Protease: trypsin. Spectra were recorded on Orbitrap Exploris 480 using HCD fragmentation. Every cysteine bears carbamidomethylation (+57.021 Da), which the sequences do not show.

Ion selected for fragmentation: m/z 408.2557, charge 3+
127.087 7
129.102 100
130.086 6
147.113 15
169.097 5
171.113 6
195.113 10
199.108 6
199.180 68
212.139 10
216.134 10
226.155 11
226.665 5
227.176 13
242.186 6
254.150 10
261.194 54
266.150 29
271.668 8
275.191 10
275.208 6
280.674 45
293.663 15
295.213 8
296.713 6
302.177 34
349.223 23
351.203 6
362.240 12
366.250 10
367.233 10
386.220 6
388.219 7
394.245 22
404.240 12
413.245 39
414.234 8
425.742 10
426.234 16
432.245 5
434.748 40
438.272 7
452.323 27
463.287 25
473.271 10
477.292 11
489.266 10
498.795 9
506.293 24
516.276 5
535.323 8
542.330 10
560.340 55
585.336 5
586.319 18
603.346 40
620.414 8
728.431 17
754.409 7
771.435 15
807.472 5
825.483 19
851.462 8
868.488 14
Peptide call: unidentified
Neutral mass: 1221.745 Da